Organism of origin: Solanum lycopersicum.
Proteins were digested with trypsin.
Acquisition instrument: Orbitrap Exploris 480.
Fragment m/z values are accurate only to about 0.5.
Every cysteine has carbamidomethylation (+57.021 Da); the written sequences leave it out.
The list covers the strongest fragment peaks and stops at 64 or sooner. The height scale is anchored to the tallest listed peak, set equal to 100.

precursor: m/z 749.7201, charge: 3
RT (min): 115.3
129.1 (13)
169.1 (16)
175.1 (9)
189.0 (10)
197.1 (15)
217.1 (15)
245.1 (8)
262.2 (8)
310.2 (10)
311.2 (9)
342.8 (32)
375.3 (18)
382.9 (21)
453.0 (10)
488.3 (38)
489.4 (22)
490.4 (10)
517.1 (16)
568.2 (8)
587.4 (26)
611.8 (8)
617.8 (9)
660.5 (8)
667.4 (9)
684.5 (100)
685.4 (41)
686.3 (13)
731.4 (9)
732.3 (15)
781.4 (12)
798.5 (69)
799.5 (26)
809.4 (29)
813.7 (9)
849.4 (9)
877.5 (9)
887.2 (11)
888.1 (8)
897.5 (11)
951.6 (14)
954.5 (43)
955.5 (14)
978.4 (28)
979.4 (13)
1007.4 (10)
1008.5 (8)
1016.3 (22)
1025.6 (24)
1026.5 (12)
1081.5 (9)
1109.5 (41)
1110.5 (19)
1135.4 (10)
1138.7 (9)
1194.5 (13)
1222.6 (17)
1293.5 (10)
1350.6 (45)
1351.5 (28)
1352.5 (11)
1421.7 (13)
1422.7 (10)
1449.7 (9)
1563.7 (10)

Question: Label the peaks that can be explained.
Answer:
y1	175.1
y2	262.2
y3	375.3
y4	488.3
y5	587.4
y6	684.5
y6(2+)	342.8
y7	798.5
y8	897.5
y9	954.5
y10	1025.6
y11	1138.7
y15(2+)	813.7
y16(2+)	887.2
y17(2+)	951.6
y18(2+)	1016.3
b2	217.1
b7	849.4
b8	978.4
b9	1109.5
b10	1222.6
b10(2+)	611.8
b11	1293.5
b12	1350.6
b13	1449.7
b14	1563.7
y7-NH3	781.4
a9	1081.5
y6-NH3 or b12-NH3(2+)	667.4
y6 13C	685.4
y7 13C	799.5
y9 13C	955.5
b8 13C	979.4
y10 13C	1026.5
b9 13C	1110.5
b12 13C	1351.5

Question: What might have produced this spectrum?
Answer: TDEEFAREMLAGVNPVIISR, 0.99

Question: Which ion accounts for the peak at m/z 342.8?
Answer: What appears at m/z 342.8 is y6(2+), namely the last 6 residues (PVIISR), charge 2+.

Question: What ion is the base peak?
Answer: m/z 684.5: y6, the last 6 residues (PVIISR), charge 1+.

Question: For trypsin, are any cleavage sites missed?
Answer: It contains 1, located after R7.